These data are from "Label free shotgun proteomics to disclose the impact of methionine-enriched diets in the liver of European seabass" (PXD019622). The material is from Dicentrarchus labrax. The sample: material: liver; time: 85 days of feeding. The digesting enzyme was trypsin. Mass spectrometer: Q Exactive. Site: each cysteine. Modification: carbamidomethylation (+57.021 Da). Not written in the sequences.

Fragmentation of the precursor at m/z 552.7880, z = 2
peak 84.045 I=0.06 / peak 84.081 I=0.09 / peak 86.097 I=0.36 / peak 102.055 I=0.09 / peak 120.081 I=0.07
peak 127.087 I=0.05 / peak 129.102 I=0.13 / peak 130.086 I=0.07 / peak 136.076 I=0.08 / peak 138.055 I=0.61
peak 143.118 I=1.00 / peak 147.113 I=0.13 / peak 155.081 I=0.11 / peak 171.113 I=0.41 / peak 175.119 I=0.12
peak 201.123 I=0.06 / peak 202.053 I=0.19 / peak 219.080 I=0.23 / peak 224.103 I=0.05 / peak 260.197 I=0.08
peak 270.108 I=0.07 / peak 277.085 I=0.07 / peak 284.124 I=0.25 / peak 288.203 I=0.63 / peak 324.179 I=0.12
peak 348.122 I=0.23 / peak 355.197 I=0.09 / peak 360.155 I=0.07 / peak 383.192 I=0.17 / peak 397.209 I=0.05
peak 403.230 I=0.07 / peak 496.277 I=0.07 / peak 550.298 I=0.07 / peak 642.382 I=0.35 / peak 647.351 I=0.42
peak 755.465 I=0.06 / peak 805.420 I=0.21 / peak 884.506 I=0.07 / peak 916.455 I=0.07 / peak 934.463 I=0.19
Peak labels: y(1) +R = 175.119, y(2) +L = 288.203, y(3) +D = 403.230, y(4) +F = 550.298, y(5) +P = 647.351, y(5)(2+) = 324.179, y(7) +GT = 805.420, y(8) +E = 934.463, b(2) +AV = 171.113, y(8)-H2O = 916.455, a(2) = 143.118, internal-PFD = 360.155, imm(E-H2O) = 84.045, imm(L/I) = 86.097, imm(E) = 102.055, imm(F) = 120.081
Potential peptides:
* AVEGTPFDLR (confidence 0.99)
PTMs: none
Calculated mass: 1103.5611 Da
Explained intensity: 54%
Backbone bonds with an ion: 7 of 9
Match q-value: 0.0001
Source protein: Aldose 1-epimerase (galm, A0A8P4G2Z2)
Location: 215-224
Precursor neutral mass: 1103.561 Da